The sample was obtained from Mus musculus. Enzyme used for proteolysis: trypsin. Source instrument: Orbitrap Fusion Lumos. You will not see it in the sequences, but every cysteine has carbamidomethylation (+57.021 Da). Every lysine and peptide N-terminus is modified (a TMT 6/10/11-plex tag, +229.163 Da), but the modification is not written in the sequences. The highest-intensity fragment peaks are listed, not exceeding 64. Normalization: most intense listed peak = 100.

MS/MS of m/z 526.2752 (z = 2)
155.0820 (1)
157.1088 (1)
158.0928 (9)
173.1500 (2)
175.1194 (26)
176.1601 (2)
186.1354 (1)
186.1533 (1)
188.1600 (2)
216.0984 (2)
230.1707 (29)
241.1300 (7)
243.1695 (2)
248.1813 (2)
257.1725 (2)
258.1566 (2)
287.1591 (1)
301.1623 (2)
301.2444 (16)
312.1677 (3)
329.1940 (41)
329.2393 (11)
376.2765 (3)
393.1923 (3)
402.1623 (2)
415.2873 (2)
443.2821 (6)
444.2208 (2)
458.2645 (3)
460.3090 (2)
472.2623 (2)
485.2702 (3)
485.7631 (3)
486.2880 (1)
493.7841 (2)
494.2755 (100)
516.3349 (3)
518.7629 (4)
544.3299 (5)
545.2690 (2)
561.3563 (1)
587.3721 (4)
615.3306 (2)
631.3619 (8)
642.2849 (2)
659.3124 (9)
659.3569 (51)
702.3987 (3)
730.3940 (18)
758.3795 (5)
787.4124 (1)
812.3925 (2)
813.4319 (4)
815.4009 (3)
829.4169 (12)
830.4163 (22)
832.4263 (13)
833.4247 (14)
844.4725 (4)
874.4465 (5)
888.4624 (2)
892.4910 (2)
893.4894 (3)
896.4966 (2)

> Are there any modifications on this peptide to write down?
Yes, it has oxidation on M6.

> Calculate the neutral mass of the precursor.
1050.536 Da, the result of (m/z minus 1.00728) times 2.

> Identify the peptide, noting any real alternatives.
#1 VNTDAM[Oxidation]R: confident, 99%

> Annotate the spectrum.
- y1, 175.1194
- y3, 393.1923
- b1, 329.2393
- b2, 443.2821
- b3, 544.3299
- b4, 659.3569
- b5, 730.3940
- y1-H2O, 157.1088
- y1-NH3, 158.0928
- y2-CH4SO, 258.1566
- y3-CH4SO, 329.1940
- y4-CH4SO, 444.2208
- y5-CH4SO, 545.2690
- y6-CH4SO, 659.3124
- b6-CH4SO, 813.4319
- a1, 301.2444
- a2, 415.2873
- a3, 516.3349
- a4, 631.3619
- a5, 702.3987
- p-CH4SO 2+, 494.2755
- NTDA internal, 402.1623
- cleaved tag, 230.1707

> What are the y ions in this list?
y1 and y3.

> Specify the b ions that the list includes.
b1, b2, b3, b4 and b5.